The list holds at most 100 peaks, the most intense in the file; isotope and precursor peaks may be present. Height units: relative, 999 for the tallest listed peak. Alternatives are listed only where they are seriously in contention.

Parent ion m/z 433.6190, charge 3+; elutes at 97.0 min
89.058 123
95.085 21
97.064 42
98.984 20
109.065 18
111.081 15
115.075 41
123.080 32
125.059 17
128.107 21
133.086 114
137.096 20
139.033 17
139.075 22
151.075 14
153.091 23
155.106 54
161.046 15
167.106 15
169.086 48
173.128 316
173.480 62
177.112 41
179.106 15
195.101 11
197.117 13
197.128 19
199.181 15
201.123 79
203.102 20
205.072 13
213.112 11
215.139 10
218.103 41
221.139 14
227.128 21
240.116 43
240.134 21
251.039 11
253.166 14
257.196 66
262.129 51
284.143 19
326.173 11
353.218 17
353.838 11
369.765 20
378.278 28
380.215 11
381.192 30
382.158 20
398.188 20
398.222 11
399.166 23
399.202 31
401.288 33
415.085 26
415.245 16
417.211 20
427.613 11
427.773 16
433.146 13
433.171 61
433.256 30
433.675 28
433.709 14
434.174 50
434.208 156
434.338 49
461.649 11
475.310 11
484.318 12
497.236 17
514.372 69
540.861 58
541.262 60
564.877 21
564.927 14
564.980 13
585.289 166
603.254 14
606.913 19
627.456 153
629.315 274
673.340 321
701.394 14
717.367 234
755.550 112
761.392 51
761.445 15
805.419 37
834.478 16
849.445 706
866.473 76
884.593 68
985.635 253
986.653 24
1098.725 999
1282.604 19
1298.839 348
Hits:
#1 SLLTEKLLRLL [secure]
Modifications: none; Molecular formula: C60H111N15O16; Intensity explained: 39%; Bonds covered: 7 of 10; Protein: E3 ubiquitin-protein ligase HUWE1 (HUWE1, Q7Z6Z7); Stretches of unproven order: S1-L2, R9-L11
What each peak is: [(401.29, "y3"), (514.37, "y4"), (627.46, "y5"), (755.55, "y6"), (378.28, "y6^2"), (884.59, "y7"), (985.64, "y8"), (1098.73, "y9"), (201.12, "b2"), (369.77, "y6-17^2"), (484.32, "y8-18^2"), (540.86, "y9-18^2"), (173.13, "a2"), (427.61, "parent-18^3"), (1298.84, "parent")]

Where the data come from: Sampled organism(s): Homo sapiens. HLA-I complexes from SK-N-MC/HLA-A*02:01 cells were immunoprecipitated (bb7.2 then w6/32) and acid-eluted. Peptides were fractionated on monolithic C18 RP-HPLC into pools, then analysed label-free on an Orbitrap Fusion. Recorded for this sample: run type: fraction series; strain: SK-N-MC expressing HLA-A*02:01; material: cells; health: Ewing sarcoma; treatment: untreated; extract: HLA class I peptides (bb7.2 immunoprecipitation); fraction: 8. There was no protease digestion in this experiment. Instrument for these spectra: Orbitrap Fusion.